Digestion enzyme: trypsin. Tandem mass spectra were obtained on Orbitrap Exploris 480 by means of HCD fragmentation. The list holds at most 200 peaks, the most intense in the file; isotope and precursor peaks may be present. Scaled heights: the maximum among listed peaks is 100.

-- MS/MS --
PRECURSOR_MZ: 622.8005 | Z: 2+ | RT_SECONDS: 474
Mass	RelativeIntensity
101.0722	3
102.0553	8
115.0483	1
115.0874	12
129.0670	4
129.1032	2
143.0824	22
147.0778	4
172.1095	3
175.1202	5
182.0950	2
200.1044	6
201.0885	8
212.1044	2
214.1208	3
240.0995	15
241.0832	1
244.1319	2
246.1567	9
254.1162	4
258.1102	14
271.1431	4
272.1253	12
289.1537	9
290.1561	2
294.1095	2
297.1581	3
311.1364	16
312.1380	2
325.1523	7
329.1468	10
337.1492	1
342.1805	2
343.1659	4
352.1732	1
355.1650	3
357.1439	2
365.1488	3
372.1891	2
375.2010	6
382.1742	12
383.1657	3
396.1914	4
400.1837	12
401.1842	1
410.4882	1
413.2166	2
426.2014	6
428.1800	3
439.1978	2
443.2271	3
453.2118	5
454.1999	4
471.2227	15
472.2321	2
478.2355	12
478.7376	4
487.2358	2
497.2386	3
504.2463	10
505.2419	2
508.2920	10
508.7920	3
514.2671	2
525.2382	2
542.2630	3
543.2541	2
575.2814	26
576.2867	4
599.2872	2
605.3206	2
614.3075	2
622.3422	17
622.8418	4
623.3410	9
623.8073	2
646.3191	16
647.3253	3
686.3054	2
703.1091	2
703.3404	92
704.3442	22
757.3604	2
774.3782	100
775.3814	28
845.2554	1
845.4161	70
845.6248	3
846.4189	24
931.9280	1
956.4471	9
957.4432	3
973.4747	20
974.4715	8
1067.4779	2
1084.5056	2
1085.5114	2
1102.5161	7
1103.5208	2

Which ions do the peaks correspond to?
y1 +R = 175.12, y2 +A = 246.16, y3 +E = 375.20, y4 +E = 504.25, y5 +A = 575.28, y6 +A = 646.32, y7 +G = 703.34, y7++ = 352.17, y8 +A = 774.38, y9 +A = 845.42, y10 +Q = 973.47, y10++ = 487.24, y11 +E = 1102.52, b2 +AA = 143.08, b3 +E = 272.13, b4 +Q = 400.18, b5 +A = 471.22, b6 +A = 542.26, b7 +G = 599.29, y7-H2O++ = 343.17, y10-NH3 = 956.45, y10-H2O++ = 478.24, y11-H2O = 1084.51, y11-NH3++ = 543.25, b3-H2O = 254.12, b4-H2O = 382.17, b5-H2O = 453.21, b5-NH3 = 454.20, b6-NH3 = 525.24, a2 = 115.09, a3 = 244.13, a4 = 372.19, a5 = 443.23, a6 = 514.27, AG internal = 129.07, QA-CO internal = 172.11, QA internal = 200.10, AE internal = 201.09, EQ-H2O internal = 240.10, EQ internal = 258.11, QAA internal = 271.14, AEQ-H2O internal = 311.14, AEQ internal = 329.15, immonium Q = 101.07, immonium E = 102.06, AEQ-H2O internal M+1 = 312.14, b4 M+1 = 401.18, y10-H2O++ M+1 = 478.74, y5 M+1 = 576.29, y6 M+1 = 647.33, y7 M+1 = 704.34, y8 M+1 = 775.38, y9 M+1 = 846.42, y10-NH3 M+1 = 957.44, y10 M+1 = 974.47, y11-H2O M+1 = 1085.51, y11 M+1 = 1103.52

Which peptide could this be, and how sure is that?
AAEQAAGAAEEAR [secure]

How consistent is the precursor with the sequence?
Calculated m/z: 622.7969; error: +5.7 ppm.

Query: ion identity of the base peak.
mz=774.3782; ion=y8; description=the last 8 residues (AGAAEEAR), charge 1+

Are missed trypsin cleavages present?
There are none.